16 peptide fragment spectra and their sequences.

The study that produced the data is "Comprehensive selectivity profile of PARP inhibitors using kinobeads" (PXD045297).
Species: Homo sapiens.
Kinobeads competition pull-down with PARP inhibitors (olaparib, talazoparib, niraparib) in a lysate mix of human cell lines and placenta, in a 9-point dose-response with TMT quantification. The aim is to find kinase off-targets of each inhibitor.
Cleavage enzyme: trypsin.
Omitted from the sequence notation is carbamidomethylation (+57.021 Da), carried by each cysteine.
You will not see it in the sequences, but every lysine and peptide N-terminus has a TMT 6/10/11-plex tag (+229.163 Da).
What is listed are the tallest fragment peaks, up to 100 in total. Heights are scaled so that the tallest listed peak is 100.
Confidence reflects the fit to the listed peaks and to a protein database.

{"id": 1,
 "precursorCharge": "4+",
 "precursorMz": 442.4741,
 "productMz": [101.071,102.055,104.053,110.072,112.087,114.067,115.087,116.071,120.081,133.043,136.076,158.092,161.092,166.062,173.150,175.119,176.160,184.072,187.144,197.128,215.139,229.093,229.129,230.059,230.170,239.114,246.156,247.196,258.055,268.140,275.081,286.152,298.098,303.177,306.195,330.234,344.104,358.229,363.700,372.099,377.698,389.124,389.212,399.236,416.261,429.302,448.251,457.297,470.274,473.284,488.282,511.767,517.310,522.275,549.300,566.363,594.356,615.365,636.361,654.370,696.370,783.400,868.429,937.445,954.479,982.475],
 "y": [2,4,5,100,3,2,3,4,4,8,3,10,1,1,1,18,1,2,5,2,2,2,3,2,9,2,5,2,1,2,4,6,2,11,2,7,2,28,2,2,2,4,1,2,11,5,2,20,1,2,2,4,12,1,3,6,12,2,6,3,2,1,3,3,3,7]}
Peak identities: {"175.119": "y1", "246.156": "y2", "303.177": "y3", "416.261": "y4", "517.310": "y5", "654.370": "y6", "358.229": "b1", "457.297": "b2", "594.356": "b3", "377.698": "b4^2+", "868.429": "b5", "982.475": "b6", "158.092": "y1-NH3", "229.129": "y2-NH3", "286.152": "y3-NH3", "399.236": "y4-NH3", "636.361": "y6-H2O", "330.234": "a1", "429.302": "a2", "566.363": "a3", "954.479": "a6", "187.144": "TL-CO internal", "197.128": "TL-H2O internal", "215.139": "TL internal", "229.093": "NN internal", "239.114": "HT internal", "275.081": "CN internal", "298.098": "HC internal", "389.124": "CNN internal", "101.071": "imm(Q)", "104.053": "imm(M)", "110.072": "imm(H)", "112.087": "imm(R-NH3)", "133.043": "imm(C(cam))", "230.170": "intact tag"}
Rank 1: QVHCNNMHTLGAR
Chance of being right: 99%
Chemical formula: C69[13C]4H120N25[15N]O21S2
Mass error: +0.3 ppm
Taxon: Homo sapiens

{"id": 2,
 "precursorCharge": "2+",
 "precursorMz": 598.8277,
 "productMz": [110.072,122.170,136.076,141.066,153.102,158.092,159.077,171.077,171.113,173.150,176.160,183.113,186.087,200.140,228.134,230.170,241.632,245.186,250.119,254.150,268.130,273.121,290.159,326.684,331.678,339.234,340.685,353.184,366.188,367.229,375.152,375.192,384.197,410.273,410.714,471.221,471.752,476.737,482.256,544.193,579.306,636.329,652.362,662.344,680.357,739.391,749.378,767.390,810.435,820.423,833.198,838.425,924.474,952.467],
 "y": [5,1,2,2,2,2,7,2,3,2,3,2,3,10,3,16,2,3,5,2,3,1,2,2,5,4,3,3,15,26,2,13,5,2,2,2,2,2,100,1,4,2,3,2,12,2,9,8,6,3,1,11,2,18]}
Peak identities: {"245.186": "y2", "367.229": "b1", "482.256": "b2", "579.306": "b3", "680.357": "b4", "340.685": "b4^2+", "767.390": "b5", "384.197": "b5^2+", "838.425": "b6", "952.467": "b7", "476.737": "b7^2+", "662.344": "b4-H2O", "331.678": "b4-H2O^2+", "749.378": "b5-H2O", "375.192": "b5-H2O^2+", "410.714": "b6-H2O^2+", "339.234": "a1", "652.362": "a4", "739.391": "a5", "810.435": "a6", "924.474": "a7", "141.066": "SA-H2O internal", "158.092": "AN-CO internal", "159.077": "SA internal", "186.087": "AN internal", "200.140": "NL-CO internal", "228.134": "NL internal", "273.121": "SAN internal", "471.221": "PTSAN internal", "110.072": "imm(H)", "230.170": "intact tag"}
Rank 1: HDPTSANLL
Chance of being right: 99%
Chemical formula: C49[13C]4H86N13[15N]O17
Mass error: +0.7 ppm
Taxon: Homo sapiens

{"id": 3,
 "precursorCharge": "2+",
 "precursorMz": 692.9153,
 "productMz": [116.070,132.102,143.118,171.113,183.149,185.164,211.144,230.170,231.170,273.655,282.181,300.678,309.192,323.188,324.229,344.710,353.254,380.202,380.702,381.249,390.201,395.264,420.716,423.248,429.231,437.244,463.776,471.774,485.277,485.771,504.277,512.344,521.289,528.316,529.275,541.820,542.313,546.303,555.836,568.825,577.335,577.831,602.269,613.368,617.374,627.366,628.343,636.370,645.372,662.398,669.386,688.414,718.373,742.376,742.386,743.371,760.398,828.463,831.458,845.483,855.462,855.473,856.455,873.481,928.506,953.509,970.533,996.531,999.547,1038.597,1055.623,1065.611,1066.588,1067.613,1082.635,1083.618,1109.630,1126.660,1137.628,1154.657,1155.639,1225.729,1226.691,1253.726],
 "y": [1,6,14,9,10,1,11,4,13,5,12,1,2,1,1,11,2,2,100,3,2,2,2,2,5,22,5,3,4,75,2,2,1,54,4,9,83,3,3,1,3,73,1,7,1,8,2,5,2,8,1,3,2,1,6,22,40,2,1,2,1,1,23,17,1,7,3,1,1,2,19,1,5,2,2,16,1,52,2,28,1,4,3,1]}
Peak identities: {"132.102": "y1", "231.170": "y2", "512.344": "y5", "390.201": "b1", "546.303": "b2", "645.372": "b3", "760.398": "b4", "873.481": "b5", "437.244": "b5^2+", "970.533": "b6", "485.771": "b6^2+", "1083.618": "b7", "542.313": "b7^2+", "1154.657": "b8", "577.831": "b8^2+", "1253.726": "b9", "627.366": "b9^2+", "529.275": "b2-NH3", "628.343": "b3-NH3", "742.386": "b4-H2O", "743.371": "b4-NH3", "855.473": "b5-H2O", "856.455": "b5-NH3", "953.509": "b6-NH3", "1065.611": "b7-H2O", "1066.588": "b7-NH3", "1137.628": "b8-NH3", "568.825": "b8-H2O^2+", "617.374": "a3", "845.483": "a5", "1055.623": "a7", "1126.660": "a8", "1225.729": "a9", "143.118": "AV-CO internal", "171.113": "AV internal", "183.149": "LP-CO internal", "211.144": "LP internal", "282.181": "PLA internal", "324.229": "LPL internal", "381.249": "PLAV internal", "395.264": "LPLA internal", "230.170": "intact tag"}
Rank 1: CRVDLPLAVL
Chance of being right: 99%
Chemical formula: C59[13C]4H110N15[15N]O16S
Mass error: +3.6 ppm
Taxon: Homo sapiens

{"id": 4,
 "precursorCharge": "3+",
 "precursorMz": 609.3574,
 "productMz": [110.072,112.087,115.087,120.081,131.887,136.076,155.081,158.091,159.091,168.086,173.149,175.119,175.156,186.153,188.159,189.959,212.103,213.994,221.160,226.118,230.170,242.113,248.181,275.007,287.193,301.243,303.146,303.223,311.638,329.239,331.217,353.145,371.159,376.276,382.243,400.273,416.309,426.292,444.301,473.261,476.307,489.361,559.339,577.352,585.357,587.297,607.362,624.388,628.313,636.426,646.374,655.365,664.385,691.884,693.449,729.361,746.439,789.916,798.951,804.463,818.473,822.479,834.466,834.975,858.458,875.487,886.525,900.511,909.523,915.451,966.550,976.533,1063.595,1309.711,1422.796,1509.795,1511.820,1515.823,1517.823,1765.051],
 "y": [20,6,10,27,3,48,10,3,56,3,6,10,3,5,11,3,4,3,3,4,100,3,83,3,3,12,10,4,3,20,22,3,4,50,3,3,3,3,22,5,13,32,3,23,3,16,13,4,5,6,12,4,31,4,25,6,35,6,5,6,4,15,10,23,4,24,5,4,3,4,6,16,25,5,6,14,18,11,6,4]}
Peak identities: {"376.276": "y1", "489.361": "y2", "636.426": "y3", "693.449": "y4", "909.523": "y6", "966.550": "y7", "1063.595": "y8", "691.884": "y10^2+", "331.217": "b1", "444.301": "b2", "607.362": "b3", "426.292": "b2-H2O", "746.439": "b4-NH3", "900.511": "b6-NH3", "303.223": "a1", "416.309": "a2", "242.113": "PGS internal", "371.159": "PGSE internal", "112.087": "imm(R-NH3)", "120.081": "imm(F)", "136.076": "imm(Y)", "230.170": "intact tag"}
Rank 1: TIYRPGSEGFLK
Chance of being right: 99%
Chemical formula: C79[13C]8H138N18[15N]2O22
Mass error: +0.0 ppm
Taxon: Homo sapiens

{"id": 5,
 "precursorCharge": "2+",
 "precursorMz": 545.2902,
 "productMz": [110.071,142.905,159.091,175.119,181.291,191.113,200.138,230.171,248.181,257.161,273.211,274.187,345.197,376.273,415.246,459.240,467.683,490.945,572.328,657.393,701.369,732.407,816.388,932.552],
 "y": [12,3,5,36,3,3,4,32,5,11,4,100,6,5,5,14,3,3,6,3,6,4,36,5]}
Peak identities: {"175.119": "y1", "274.187": "y2", "345.197": "b1", "459.240": "b2", "572.328": "b3", "701.369": "b4", "816.388": "b5", "257.161": "y2-NH3", "230.171": "intact tag"}
Rank 1: N(deam)NIEDVR
Chance of being right: 95%
Other candidates: NN(deam)IEDVR [5%]
The doubt is over which residue is modified.
Chemical formula: C42[13C]4H77N12[15N]O17
Mass error: -0.6 ppm
Taxon: Homo sapiens

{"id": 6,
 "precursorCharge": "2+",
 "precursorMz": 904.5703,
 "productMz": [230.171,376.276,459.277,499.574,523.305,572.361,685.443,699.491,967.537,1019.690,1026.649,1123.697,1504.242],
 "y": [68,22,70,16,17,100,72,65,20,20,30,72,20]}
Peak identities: {"376.276": "y1", "699.491": "y4", "1026.649": "y7", "1123.697": "y8", "459.277": "b2", "572.361": "b3", "685.443": "b4", "230.171": "intact tag"}
Rank 1: TQILPPTEPLLK
Chance of being right: 99%
Chemical formula: C79[13C]8H148N16[15N]2O22
Mass error: +2.0 ppm
Taxon: Homo sapiens

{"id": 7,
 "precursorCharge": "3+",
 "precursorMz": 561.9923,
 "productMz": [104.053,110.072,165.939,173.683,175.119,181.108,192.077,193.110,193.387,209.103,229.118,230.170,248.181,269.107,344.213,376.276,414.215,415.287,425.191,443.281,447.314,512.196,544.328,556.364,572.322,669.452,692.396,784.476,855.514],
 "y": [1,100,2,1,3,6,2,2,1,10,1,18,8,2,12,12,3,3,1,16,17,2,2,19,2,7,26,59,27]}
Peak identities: {"376.276": "y1", "447.314": "y2", "692.396": "y4", "344.213": "b1", "443.281": "b2", "556.364": "b3", "669.452": "b4", "784.476": "b5", "855.514": "b6", "544.328": "y3-NH3", "415.287": "a2", "181.108": "AH-CO internal", "209.103": "AH internal", "229.118": "LD internal", "269.107": "HM internal", "104.053": "imm(M)", "110.072": "imm(H)", "230.170": "intact tag"}
Rank 1: NVLLDAHMNAK
Chance of being right: 99%
Chemical formula: C68[13C]8H128N18[15N]2O20S
Mass error: +0.4 ppm

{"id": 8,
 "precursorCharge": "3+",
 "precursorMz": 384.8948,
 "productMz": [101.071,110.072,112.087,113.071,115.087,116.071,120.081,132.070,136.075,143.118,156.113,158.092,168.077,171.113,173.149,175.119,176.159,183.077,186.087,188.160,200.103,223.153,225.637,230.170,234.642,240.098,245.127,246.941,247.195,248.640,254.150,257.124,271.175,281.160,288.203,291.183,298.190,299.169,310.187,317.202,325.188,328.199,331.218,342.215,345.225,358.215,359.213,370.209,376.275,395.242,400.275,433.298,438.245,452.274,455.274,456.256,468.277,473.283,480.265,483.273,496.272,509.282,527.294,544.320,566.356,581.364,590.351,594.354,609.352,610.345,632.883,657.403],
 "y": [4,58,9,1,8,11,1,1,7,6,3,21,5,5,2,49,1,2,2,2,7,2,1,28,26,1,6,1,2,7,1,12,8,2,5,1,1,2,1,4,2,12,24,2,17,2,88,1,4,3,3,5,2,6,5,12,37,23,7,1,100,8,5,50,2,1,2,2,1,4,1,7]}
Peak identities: {"175.119": "y1", "288.203": "y2", "345.225": "y3", "473.283": "y4", "544.320": "y5", "657.403": "y6", "359.213": "b1", "496.272": "b2", "248.640": "b2^2+", "609.352": "b3", "158.092": "y1-NH3", "271.175": "y2-NH3", "328.199": "y3-NH3", "455.274": "y4-H2O", "456.256": "y4-NH3", "527.294": "y5-NH3", "331.218": "a1", "468.277": "a2", "581.364": "a3", "143.118": "GL-CO internal", "171.113": "GL internal", "186.087": "QG internal", "200.103": "AQ internal", "257.124": "AQG internal", "299.169": "QGL internal", "370.209": "IAQG internal", "101.071": "imm(Q)", "110.072": "imm(H)", "112.087": "imm(R-NH3)", "230.170": "intact tag"}
Rank 1: EHIAQGLR
Chance of being right: 99%
Chemical formula: C47[13C]4H86N15[15N]O14
Mass error: +1.0 ppm
Taxon: Homo sapiens

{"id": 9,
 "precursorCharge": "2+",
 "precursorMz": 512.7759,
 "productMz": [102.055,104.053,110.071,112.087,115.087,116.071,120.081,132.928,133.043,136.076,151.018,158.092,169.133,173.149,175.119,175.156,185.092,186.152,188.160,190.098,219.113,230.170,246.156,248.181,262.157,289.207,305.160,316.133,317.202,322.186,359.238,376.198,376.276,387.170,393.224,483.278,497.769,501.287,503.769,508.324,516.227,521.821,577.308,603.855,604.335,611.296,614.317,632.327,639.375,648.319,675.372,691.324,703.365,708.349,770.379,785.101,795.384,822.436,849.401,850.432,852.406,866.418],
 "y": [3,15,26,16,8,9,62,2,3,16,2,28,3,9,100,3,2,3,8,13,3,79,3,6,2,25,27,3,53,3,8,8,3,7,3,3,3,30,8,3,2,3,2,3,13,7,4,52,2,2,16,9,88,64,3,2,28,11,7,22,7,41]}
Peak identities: {"175.119": "y1", "322.186": "y2", "393.224": "y3", "611.296": "y5", "708.349": "y6", "317.202": "b1", "501.287": "b3", "632.327": "b4", "703.365": "b5", "850.432": "b6", "158.092": "y1-NH3", "305.160": "y2-NH3", "376.198": "y3-NH3", "691.324": "y6-NH3", "483.278": "b3-H2O", "614.317": "b4-H2O", "289.207": "a1", "604.335": "a4", "675.372": "a5", "822.436": "a6", "503.769": "parent-H2O^2+", "185.092": "PS internal", "219.113": "AF internal", "316.133": "PSM internal", "387.170": "PSMA internal", "104.053": "imm(M)", "112.087": "imm(R-NH3)", "120.081": "imm(F)", "230.170": "intact tag"}
Rank 1: SPSMAFR
Chance of being right: 99%
Chemical formula: C42[13C]4H74N11[15N]O12S
Mass error: -0.2 ppm
Taxon: Homo sapiens

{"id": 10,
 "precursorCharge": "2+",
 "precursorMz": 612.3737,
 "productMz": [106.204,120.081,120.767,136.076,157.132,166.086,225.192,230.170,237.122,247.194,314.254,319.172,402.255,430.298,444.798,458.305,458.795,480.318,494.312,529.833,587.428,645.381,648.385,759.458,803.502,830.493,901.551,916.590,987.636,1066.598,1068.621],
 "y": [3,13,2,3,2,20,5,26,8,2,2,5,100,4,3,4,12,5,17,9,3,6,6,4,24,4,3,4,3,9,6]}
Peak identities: {"166.086": "y1", "237.122": "y2", "587.428": "b1", "803.502": "b3", "916.590": "b4", "458.795": "b4^2+", "987.636": "b5", "494.312": "b5^2+", "529.833": "b6^2+", "120.081": "imm(F)", "230.170": "intact tag"}
Rank 1: KTDIAAF
Chance of being right: 98%
Chemical formula: C51[13C]8H96N10[15N]2O15
Mass error: +0.1 ppm

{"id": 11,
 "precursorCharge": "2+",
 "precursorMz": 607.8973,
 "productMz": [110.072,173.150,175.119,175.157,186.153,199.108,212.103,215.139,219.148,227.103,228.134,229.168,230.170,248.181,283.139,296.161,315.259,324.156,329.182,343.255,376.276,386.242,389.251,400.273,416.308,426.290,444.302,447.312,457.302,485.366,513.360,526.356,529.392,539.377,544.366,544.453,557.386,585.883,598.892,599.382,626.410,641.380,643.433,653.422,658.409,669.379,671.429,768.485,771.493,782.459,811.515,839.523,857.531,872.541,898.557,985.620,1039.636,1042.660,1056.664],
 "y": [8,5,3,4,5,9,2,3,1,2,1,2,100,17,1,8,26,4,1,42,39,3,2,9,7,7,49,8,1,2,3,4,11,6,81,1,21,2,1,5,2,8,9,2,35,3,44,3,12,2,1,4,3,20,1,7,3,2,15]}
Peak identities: {"376.276": "y1", "447.312": "y2", "544.366": "y3", "658.409": "y4", "771.493": "y5", "872.541": "y6", "343.255": "b1", "444.302": "b2", "557.386": "b3", "671.429": "b4", "768.485": "b5", "839.523": "b6", "526.356": "y3-H2O", "641.380": "y4-NH3", "426.290": "b2-H2O", "539.377": "b3-H2O", "653.422": "b4-H2O", "315.259": "a1", "416.308": "a2", "529.392": "a3", "643.433": "a4", "598.892": "parent-H2O^2+", "599.382": "parent-NH3^2+", "212.103": "NP internal", "215.139": "TI internal", "228.134": "IN internal", "283.139": "NPA internal", "329.182": "TIN internal", "230.170": "intact tag"}
Rank 1: LTINPAK
Chance of being right: 99%
Chemical formula: C50[13C]8H101N11[15N]2O14
Mass error: +0.0 ppm

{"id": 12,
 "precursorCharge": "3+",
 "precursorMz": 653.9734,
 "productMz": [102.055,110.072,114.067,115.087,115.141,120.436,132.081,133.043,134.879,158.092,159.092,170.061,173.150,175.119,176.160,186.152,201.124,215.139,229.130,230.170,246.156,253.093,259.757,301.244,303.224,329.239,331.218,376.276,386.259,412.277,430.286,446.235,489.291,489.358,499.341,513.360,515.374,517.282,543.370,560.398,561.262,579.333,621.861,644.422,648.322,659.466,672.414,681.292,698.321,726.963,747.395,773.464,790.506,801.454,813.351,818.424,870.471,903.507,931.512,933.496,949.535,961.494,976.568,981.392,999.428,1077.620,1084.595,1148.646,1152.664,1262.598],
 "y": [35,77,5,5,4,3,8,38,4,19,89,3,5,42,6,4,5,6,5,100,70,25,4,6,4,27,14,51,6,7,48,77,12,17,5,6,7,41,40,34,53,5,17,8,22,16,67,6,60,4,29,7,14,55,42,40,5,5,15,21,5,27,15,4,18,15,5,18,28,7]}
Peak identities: {"175.119": "y1", "246.156": "y2", "446.235": "y4", "561.262": "y5", "698.321": "y6", "813.351": "y7", "999.428": "y8", "329.239": "b1", "430.286": "b2", "543.370": "b3", "672.414": "b4", "801.454": "b5", "961.494": "b6", "1262.598": "b8", "158.092": "y1-NH3", "229.130": "y2-NH3", "681.292": "y6-NH3", "412.277": "b2-H2O", "301.244": "a1", "515.374": "a3", "773.464": "a5", "933.496": "a6", "215.139": "TI internal", "253.093": "DH internal", "102.055": "imm(E)", "110.072": "imm(H)", "133.043": "imm(C(cam))", "159.092": "imm(W)", "230.170": "intact tag"}
Rank 1: VTIEECWDHDAEAR
Chance of being right: 99%
Chemical formula: C80[13C]4H127N22[15N]O29S
Mass error: -0.6 ppm
Taxon: Homo sapiens

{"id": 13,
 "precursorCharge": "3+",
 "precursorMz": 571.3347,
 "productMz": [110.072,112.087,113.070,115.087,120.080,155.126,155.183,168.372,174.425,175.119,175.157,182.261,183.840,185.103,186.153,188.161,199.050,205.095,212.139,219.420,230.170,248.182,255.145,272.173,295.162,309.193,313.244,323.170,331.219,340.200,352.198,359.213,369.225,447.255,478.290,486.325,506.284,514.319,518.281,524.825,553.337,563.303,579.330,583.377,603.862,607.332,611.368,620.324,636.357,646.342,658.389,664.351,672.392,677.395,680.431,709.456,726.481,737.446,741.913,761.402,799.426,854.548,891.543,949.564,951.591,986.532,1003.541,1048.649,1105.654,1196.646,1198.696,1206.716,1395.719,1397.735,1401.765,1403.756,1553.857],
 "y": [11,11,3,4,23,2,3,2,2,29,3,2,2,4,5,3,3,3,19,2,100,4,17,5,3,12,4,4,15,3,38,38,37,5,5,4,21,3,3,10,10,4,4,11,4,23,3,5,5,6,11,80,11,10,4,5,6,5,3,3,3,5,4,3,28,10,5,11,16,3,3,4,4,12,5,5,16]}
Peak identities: {"175.119": "y1", "272.173": "y2", "369.225": "y3", "726.481": "y4", "854.548": "y5", "951.591": "y6", "1048.649": "y7", "524.825": "y7^2+", "1105.654": "y8", "553.337": "y8^2+", "1206.716": "y9", "603.862": "y9^2+", "677.395": "y10^2+", "359.213": "b1", "506.284": "b2", "607.332": "b3", "664.351": "b4", "761.402": "b5", "672.392": "b8^2+", "255.145": "y2-NH3", "352.198": "y3-NH3", "709.456": "y4-NH3", "646.342": "b4-H2O", "331.219": "a1", "478.290": "a2", "579.330": "a3", "636.357": "a4", "323.170": "PPQ internal", "486.325": "QK internal", "583.377": "PQK internal", "680.431": "PPQK internal", "112.087": "imm(R-NH3)", "120.080": "imm(F)", "230.170": "intact tag"}
Rank 1: EFTGPPQKPPR
Chance of being right: 99%
Chemical formula: C73[13C]8H128N18[15N]2O20
Mass error: -0.0 ppm
Taxon: Homo sapiens

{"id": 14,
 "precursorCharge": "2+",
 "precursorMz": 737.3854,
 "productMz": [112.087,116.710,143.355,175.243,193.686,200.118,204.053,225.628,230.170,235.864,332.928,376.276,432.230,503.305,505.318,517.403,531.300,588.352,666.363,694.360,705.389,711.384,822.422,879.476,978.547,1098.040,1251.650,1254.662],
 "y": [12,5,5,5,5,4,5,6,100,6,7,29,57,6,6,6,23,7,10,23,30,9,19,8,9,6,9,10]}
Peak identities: {"376.276": "y1", "505.318": "y2", "432.230": "b2", "531.300": "b3", "694.360": "b4", "822.422": "b5", "588.352": "y3-CH4SO", "879.476": "y5-CH4SO", "978.547": "y6-CH4SO", "503.305": "a3", "666.363": "a4", "705.389": "parent-CH4SO^2+", "230.170": "intact tag"}
Rank 1: SDVYQM(ox)EK
Chance of being right: 99%
Chemical formula: C58[13C]8H106N12[15N]2O21S
Mass error: -1.6 ppm
Taxon: Homo sapiens

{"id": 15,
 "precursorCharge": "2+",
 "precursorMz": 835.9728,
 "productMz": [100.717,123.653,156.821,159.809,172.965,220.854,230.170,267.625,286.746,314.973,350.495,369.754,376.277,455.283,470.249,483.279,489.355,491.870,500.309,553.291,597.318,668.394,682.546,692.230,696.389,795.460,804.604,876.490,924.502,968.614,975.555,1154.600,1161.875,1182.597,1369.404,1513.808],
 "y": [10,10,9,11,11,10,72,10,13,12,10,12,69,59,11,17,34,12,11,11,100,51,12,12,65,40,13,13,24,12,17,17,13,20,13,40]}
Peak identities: {"376.277": "y1", "489.355": "y2", "876.490": "y5", "975.555": "y6", "483.279": "b3", "597.318": "b4", "696.389": "b5", "795.460": "b6", "924.502": "b7", "1182.597": "b9", "455.283": "a3", "668.394": "a5", "230.170": "intact tag"}
Rank 1: D(-h2o)GVNVVEEEIK
Chance of being right: 85%
Chemical formula: C68[13C]8H125N15[15N]2O24
Mass error: +1.1 ppm
Taxon: Homo sapiens

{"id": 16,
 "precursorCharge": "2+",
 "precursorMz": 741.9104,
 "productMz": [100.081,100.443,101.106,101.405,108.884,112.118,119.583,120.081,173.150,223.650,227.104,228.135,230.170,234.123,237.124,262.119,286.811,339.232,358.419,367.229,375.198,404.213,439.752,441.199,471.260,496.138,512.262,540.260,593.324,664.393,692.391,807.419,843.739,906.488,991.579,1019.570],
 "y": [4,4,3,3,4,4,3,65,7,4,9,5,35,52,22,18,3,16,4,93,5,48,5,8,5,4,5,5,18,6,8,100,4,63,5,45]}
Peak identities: {"237.124": "y2", "367.229": "b1", "593.324": "b3", "692.391": "b4", "807.419": "b5", "404.213": "b5^2+", "906.488": "b6", "1019.570": "b7", "339.232": "a1", "664.393": "a4", "991.579": "a7", "227.104": "PE internal", "228.135": "IN internal", "234.123": "NF-CO internal", "262.119": "NF internal", "441.199": "PEVD internal", "120.081": "imm(F)", "230.170": "intact tag"}
Rank 1: HPEVDVLINFA
Chance of being right: 99%
Chemical formula: C66[13C]4H108N15[15N]O19
Mass error: -1.3 ppm
Taxon: Homo sapiens